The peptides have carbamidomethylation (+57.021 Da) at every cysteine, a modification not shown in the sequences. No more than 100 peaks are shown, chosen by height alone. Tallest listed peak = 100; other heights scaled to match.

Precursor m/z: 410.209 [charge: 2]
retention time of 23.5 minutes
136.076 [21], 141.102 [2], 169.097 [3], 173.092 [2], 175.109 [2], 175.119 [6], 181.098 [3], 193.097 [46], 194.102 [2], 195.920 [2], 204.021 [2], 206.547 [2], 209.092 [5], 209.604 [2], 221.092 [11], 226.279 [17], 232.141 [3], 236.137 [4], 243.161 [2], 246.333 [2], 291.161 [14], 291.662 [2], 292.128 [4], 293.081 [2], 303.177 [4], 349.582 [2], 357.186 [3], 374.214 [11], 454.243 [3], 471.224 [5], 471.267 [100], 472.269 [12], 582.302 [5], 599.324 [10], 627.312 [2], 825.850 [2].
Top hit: GYQPAAGR (prob. 99%)
Matched intensity: 78%; Source protein: RNA helicase (CHLRE_10g427700v5, A0A2K3D9L7); Position in protein: 227-234; Neutral mass: 818.403 Da; Residues whose order the peaks leave open: G1-Y2
Ions assigned: 175.119 y1; 232.141 y2; 303.177 y3; 374.214 y4; 471.267 y5; 236.137 y5++; 599.324 y6; 221.092 b2; 357.186 y4-NH3; 454.243 y5-NH3; 582.302 y6-NH3; 193.097 a2; 141.102 int PA-CO; 169.097 int PA; 292.128 int YQ; 136.076 imm(Y); 194.102 a2 M+1; 472.269 y5 M+1

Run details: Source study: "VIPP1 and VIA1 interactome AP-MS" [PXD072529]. Species listed for the study: Synechocystis sp. PCC 6803 and Chlamydomonas reinhardtii. Conditions of this sample: extract: co-immunoprecipitation eluate, in-gel trypsin digest. Digested with trypsin. Fragmentation = HCD.